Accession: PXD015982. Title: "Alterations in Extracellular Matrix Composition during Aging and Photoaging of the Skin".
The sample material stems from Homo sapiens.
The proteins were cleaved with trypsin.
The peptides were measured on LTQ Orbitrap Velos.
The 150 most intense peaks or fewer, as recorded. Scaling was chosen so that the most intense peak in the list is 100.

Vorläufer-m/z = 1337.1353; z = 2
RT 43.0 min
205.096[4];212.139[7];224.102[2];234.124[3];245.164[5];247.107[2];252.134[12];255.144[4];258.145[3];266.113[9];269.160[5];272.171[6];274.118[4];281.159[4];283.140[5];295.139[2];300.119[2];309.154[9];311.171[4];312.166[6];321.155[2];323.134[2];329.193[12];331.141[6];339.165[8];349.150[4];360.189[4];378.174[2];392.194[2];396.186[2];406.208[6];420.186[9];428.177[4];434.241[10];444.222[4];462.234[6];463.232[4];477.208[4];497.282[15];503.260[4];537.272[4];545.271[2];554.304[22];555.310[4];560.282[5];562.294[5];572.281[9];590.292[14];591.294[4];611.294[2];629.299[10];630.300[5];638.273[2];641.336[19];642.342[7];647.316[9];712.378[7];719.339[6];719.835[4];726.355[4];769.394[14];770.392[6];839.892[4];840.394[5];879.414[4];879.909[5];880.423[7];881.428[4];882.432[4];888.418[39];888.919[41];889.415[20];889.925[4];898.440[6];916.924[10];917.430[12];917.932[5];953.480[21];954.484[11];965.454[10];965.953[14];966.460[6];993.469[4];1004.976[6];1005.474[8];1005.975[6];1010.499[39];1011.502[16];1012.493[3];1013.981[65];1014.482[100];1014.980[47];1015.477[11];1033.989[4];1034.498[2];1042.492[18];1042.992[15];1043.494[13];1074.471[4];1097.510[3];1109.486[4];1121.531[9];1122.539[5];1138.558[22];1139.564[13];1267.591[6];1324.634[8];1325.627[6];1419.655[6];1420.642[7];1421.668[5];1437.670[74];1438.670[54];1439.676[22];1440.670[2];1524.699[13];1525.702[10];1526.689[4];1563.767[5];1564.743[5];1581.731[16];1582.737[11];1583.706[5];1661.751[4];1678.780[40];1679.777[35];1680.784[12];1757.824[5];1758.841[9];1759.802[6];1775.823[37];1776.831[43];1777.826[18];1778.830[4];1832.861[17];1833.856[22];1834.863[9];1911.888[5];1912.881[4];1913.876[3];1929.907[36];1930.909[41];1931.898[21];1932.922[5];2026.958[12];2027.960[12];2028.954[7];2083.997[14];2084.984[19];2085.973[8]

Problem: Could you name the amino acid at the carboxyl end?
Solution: Arginine, written R.

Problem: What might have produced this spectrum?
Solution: GFSGLQGPPGPPGSP(+15.99)GEQGPSGASGPAGPR (90%)

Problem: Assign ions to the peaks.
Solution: 205.096 -> b2, 252.134 -> int GPP, 255.144 -> y2-NH3, 258.145 -> int SGL, 272.171 -> y2, 274.118 -> b3-H2O, 283.140 -> int QGP, 300.119 -> int P(+15.99)GE, 309.154 -> int GPPG, 312.166 -> y3-NH3, 321.155 -> a4, 329.193 -> y3, 331.141 -> b4-H2O, 339.165 -> int PPGS, 349.150 -> b4, 406.208 -> int PGPPG, 428.177 -> int P(+15.99)GEQ, 434.241 -> a5, 444.222 -> b5-H2O, 462.234 -> b5, 497.282 -> y5, 503.260 -> int PPGPPG, 537.272 -> y6-NH3, 554.304 -> y6, 555.310 -> y6 isotope, 562.294 -> a6, 572.281 -> b6-H2O, 590.292 -> b6, 591.294 -> b6 isotope, 629.299 -> b7-H2O, 630.300 -> b7-H2O isotope, 641.336 -> y7, 642.342 -> y7 isotope, 647.316 -> b7, 712.378 -> y8, 719.339 -> y16++, 719.835 -> y16++ isotope, 726.355 -> b8-H2O, 769.394 -> y9, 770.392 -> y9 isotope, 839.892 -> y19++, 840.394 -> y19++ isotope, 879.414 -> y20-H2O++, 879.909 -> y20-NH3++, 880.423 -> b10-H2O, 881.428 -> b10-H2O isotope, 882.432 -> b10-H2O 2nd isotope, 888.418 -> y20++, 888.919 -> y20++ isotope, 889.415 -> y20++ 2nd isotope, 898.440 -> b10, 916.924 -> y21++, 917.430 -> y21++ isotope, 917.932 -> y21++ 2nd isotope, 953.480 -> y11, 954.484 -> y11 isotope, 965.454 -> y22++, 965.953 -> y22++ isotope, 966.460 -> y22++ 2nd isotope, 993.469 -> y12-NH3, 1004.976 -> y23-H2O++, 1005.474 -> y23-NH3++, 1005.975 -> y23-NH3++ isotope, 1010.499 -> y12, 1011.502 -> y12 isotope, 1013.981 -> y23++, 1014.482 -> y23++ isotope, 1014.980 -> y23++ 2nd isotope, 1015.477 -> y23++ 3rd isotope, 1042.492 -> y24++, 1042.992 -> y24++ isotope, 1043.494 -> y24++ 2nd isotope, 1097.510 -> y25-H2O++, 1121.531 -> y13-NH3, 1122.539 -> y13-NH3 isotope, 1138.558 -> y13, 1139.564 -> y13 isotope, 1267.591 -> y14, 1324.634 -> y15, 1325.627 -> y15 isotope, 1419.655 -> y16-H2O, 1420.642 -> y16-NH3, 1437.670 -> y16, 1438.670 -> y16 isotope, 1439.676 -> y16 2nd isotope, 1440.670 -> y16 3rd isotope, 1524.699 -> y17, 1525.702 -> y17 isotope, 1581.731 -> y18, 1582.737 -> y18 isotope, 1661.751 -> y19-NH3, 1678.780 -> y19, 1679.777 -> y19 isotope, 1680.784 -> y19 2nd isotope, 1757.824 -> y20-H2O, 1758.841 -> y20-H2O isotope, 1775.823 -> y20, 1776.831 -> y20 isotope, 1777.826 -> y20 2nd isotope, 1778.830 -> y20 3rd isotope, 1832.861 -> y21, 1833.856 -> y21 isotope, 1834.863 -> y21 2nd isotope, 1911.888 -> y22-H2O, 1912.881 -> y22-H2O isotope, 1913.876 -> y22-H2O 2nd isotope, 1929.907 -> y22, 1930.909 -> y22 isotope, 1931.898 -> y22 2nd isotope, 2026.958 -> y23, 2027.960 -> y23 isotope, 2028.954 -> y23 2nd isotope

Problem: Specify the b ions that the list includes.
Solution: b2, b4, b5, b6, b7 and b10.

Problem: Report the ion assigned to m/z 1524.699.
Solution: m/z 1524.699: y17, the last 17 residues (SPGEQGPSGASGPAGPR), charge 1+.

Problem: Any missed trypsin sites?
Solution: There are none.